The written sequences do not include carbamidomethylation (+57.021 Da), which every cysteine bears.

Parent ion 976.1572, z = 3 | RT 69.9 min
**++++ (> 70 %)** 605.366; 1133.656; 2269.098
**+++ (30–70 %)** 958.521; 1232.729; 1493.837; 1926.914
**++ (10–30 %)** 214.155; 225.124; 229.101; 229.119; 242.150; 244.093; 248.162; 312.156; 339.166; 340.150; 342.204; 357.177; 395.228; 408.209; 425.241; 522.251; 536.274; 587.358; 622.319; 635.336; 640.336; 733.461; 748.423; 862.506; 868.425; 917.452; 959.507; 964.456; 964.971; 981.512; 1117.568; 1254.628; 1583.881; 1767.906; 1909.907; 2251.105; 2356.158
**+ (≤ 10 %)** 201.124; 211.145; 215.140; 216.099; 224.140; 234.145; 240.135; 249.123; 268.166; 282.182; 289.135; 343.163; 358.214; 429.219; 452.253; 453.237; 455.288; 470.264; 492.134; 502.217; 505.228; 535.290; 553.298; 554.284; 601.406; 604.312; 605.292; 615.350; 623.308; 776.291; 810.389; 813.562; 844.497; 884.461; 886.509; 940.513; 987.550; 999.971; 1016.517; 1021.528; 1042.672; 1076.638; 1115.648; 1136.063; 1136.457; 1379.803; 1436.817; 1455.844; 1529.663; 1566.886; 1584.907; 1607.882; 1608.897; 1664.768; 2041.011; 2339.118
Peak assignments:
int LD-28	201.124
int PL	211.145
a2	214.155
int LT	215.140
b2-18	224.140
b2-17	225.124
int PM	229.101
int LD	229.119
b2	242.150
y2	248.162
int FT	249.123
b3-18	339.166
b3-17	340.150
int LDL	342.204
b3	357.177
int PLF	358.214
y3	395.228
int SPMI	429.219
b4-18	452.253
b4-17	453.237
b4	470.264
int CCNG	492.134
int PMIC	502.217
b5-18	553.298
b5-17	554.284
y5-18	587.358
y5	605.366
b6-18	640.336
y6	733.461
int PMICCN	776.291
y7-18	844.497
y7	862.506
b8-18	868.425
y16^2+	884.461
b9-18	981.512
y9	1076.638
y10-18	1115.648
y10	1133.656
y11	1232.729
y12	1379.803
y13	1436.817
y14	1493.837
b14-18	1529.663
y15	1607.882
y15 isotope	1608.897
y16	1767.906
y17-18	1909.907
y18	2041.011
y20-18	2251.105
y20	2269.098
y21-17	2339.118
y21	2356.158
Rank 1: QLDLTSPMICCNGGFVGTIEKPLFTK
Estimated probability: 0.99
Chemical formula: C129H208N32O39S3 | Precursor mass error: +2.0 ppm | Matched intensity: 66% | Cleavages seen: 19 of 25 | Protein match: Cof-like hydrolase (FUT82_11570, A0A0B7GVP6) | Protein positions: 59-84 | Neutral mass: 2925.450 Da | Order not fixed by the main ion series: Q1-L2, P7-M8, I9-C10, T18-I19, P22-L23, T25-K26

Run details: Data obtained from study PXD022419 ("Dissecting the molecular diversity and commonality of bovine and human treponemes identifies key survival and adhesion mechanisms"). Sample details: organism: Treponema phagedenis; material: cell pellet. Protein digestion was performed with trypsin. For these measurements the instrument was Q Exactive.